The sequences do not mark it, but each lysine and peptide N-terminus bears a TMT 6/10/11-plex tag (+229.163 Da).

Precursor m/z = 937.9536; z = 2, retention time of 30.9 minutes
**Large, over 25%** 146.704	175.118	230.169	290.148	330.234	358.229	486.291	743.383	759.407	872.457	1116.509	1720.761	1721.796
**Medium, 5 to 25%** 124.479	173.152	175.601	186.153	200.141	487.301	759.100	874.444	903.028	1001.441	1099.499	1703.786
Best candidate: QQQEEEDLNLEDR (near certain)
Molecular formula: C73[13C]4H124N21[15N]O32; Error: +3.7 ppm; Share of listed intensity explained: 56%; Bonds covered: 7 of 12; From protein: G patch domain-containing protein 4 (GPATCH4, Q5T3I0); Position in protein: 340-352; Taxon: Homo sapiens; Observed mass: 1873.893 Da; Order taken from the database: Q3-E4, L8-E11
Peak annotations:
m/z 175.118: y1+
m/z 290.148: y2+
m/z 330.234: a1+
m/z 358.229: b1+
m/z 486.291: b2+
m/z 743.383: b4+
m/z 759.407: y6+
m/z 874.444: y7+
m/z 1099.499: b7-NH3+
m/z 1116.509: b7+

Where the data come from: Species listed for the study: Homo sapiens and Rattus norvegicus. The peptides result from digestion with Arg-C. Instrument = Orbitrap Fusion Lumos; fragmentation = HCD.